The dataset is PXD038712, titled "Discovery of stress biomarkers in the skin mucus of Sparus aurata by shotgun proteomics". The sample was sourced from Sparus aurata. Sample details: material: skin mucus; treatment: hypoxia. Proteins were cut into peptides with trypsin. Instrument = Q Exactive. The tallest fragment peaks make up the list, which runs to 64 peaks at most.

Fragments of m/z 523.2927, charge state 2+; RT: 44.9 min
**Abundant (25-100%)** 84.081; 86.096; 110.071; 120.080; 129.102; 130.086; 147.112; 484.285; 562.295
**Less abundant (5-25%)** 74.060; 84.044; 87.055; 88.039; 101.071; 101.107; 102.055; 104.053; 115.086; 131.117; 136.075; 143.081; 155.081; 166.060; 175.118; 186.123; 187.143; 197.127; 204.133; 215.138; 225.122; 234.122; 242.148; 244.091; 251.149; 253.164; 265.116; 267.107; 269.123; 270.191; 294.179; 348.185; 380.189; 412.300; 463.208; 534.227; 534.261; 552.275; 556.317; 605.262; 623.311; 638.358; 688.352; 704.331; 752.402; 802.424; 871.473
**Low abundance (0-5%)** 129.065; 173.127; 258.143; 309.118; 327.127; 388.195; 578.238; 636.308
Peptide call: LRVDPGNFK 99%
Modified residues: none
Formula: C47H76N14O13
Theoretical neutral mass: 1044.5716 Da
Precursor mass error: -0.7 ppm
Matched intensity: 57%
Backbone bonds with an ion: 5 of 8
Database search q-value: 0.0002
Taxon: Sparus aurata
Neutral mass: 1044.571 Da
Order not shown by the fragments: L1-R2, V3-D4, P5-G6
Assignments: y1 +K at 147.112 | y2 +F at 294.179 | y5 +PGN at 562.295 | b2 +LR at 270.191 | b4 +VD at 484.285 | b6 +PG at 638.358 | b7 +N at 752.402 | y1-18 at 129.102 | y1-17 at 130.086 | y7-17(2+) at 380.189 | b2-17 at 253.164 | internal-PG at 155.081 | internal-PGN at 269.123 | immonium K-17 at 84.081 | immonium L/I at 86.096 | immonium N at 87.055 | immonium D at 88.039 | immonium K at 101.107 | immonium F at 120.080
Looks chimeric with: LHETAAM[Oxidation]AAQHSM[Oxidation]VDDGSGK (4+, m/z 522.73): y2 at 204.133 | b2 at 251.149 | y4 at 348.185 | y5 at 463.208 | b5 at 552.275 | y6 at 578.238 | b6 at 623.311